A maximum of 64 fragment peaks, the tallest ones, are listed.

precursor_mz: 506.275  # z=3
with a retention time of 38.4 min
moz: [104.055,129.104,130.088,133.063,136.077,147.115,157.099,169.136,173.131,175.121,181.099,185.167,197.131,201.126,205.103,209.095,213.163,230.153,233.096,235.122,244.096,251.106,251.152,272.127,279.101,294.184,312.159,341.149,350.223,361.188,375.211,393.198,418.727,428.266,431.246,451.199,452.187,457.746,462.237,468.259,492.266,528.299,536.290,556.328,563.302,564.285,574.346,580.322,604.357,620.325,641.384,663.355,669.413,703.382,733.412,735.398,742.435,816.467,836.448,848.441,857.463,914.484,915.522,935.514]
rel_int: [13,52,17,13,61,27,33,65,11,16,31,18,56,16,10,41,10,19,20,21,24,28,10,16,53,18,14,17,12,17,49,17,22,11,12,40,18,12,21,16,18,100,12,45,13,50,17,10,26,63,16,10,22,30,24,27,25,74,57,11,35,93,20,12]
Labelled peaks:
immonium M	104.055
y1-H2O	129.104
y1-NH3	130.088
y1	147.115
b2-NH3	209.095
b3	341.149
y3	375.211
y7++	418.727
b4-H2O	451.199
b4-NH3	452.187
y8++	468.259
b5-H2O	564.285
y10-NH3++	580.322
y5	604.357
b11++	620.325
b6-H2O	663.355
y6	735.398
y7	836.448
y8	935.514
Matches:
1. QPDQIVTMTKPMK: very high
Modifications: none
Share of listed intensity explained: 32%
Taxon: Leuconostoc gelidum
Measured neutral mass: 1515.803 Da
Residues the ladder does not order: Q1-D3, Q4-I5, T9-K10

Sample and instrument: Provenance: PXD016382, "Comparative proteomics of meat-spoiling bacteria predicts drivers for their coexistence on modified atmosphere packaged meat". Five meat-spoiling bacteria (Brochothrix thermosphacta and four lactic acid bacteria of the genera Carnobacterium and Leuconostoc) were grown in a meat simulation medium under constant aeration with air, 100% N2, 30% CO2/70% O2 or 30% CO2/70% N2. The study asks how oxygen and carbon dioxide reshape each species' proteome, using label-free quantitative proteomics of exponential-phase cells from triplicate cultures. Recorded for this sample: material: bacterial cells; medium: meat simulation medium; time: exponential growth phase. Protease: trypsin. Instrument = Q Exactive HF-X; fragmentation = HCD.